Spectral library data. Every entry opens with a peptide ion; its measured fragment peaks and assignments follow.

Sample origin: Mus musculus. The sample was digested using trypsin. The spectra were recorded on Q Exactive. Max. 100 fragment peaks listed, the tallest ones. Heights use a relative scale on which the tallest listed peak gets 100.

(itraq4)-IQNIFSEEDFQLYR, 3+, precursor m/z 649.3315
(102.055, 13) [imm(E)]  (110.071, 13)  (120.081, 100) [imm(F)]
(136.076, 39) [imm(Y)]  (145.108, 22) [cleaved tag]  (158.092, 7) [y1-17]
(159.092, 17)  (168.065, 4)  (175.119, 39) [y1]
(177.066, 4)  (183.149, 10)  (189.087, 8) [internal SE-28]
(195.076, 8)  (196.060, 7)  (199.071, 7) [internal SE-18]
(199.107, 5)  (211.144, 6)  (213.087, 4)
(216.146, 3)  (217.082, 11) [internal SE]  (217.097, 5) [internal FS-18]
(227.066, 4) [internal ED-18]  (227.103, 10)  (230.199, 4) [a1]
(233.128, 4)  (235.108, 8) [internal FS]  (241.081, 5)
(245.077, 4) [internal ED]  (249.160, 6) [internal LY-28]  (258.193, 12) [b1]
(263.102, 4) [internal DF]  (276.134, 8) [internal FQ]  (276.169, 7)
(277.154, 4) [internal LY]  (279.097, 5)  (284.683, 8)
(288.101, 4)  (288.203, 6)  (291.215, 32)
(293.196, 10)  (298.186, 4)  (307.092, 55)
(308.167, 5)  (308.195, 7)  (321.155, 8) [y2-17]
(336.159, 4)  (338.182, 17) [y2]  (356.107, 5)
(359.240, 6)  (362.171, 4)  (373.221, 5)
(374.155, 8)  (386.252, 15) [b2]  (391.161, 4) [internal DFQ]
(404.299, 5)  (407.265, 7)  (438.283, 21)
(440.299, 4)  (442.161, 6)  (451.266, 20) [y3]
(458.309, 7)  (472.299, 10) [a3]  (492.292, 8)
(500.295, 97) [b3]  (508.290, 7)  (512.292, 6)
(523.336, 5)  (536.285, 7)  (538.310, 4)
(541.346, 5)  (551.369, 7)  (562.297, 6) [y4-17]
(570.268, 4)  (579.325, 19) [y4]  (585.384, 16) [a4]
(595.368, 9) [b4-18]  (599.371, 6)  (613.379, 65) [b4]
(627.317, 5)  (654.431, 4)  (698.437, 5)
(714.430, 6)  (726.393, 38) [y5]  (756.365, 7)
(760.447, 12) [b5]  (799.407, 4)  (806.489, 4)
(829.468, 9) [b6-18]  (841.421, 28) [y6]  (855.485, 19)
(926.475, 5)  (942.442, 6)  (952.451, 4) [y7-18]
(970.460, 23) [y7]  (992.515, 6)  (1039.549, 4)
(1081.492, 5) [y8-18]  (1099.506, 10) [y8]  (1186.537, 22) [y9]
(1247.620, 4)
Confidence: firm, 99%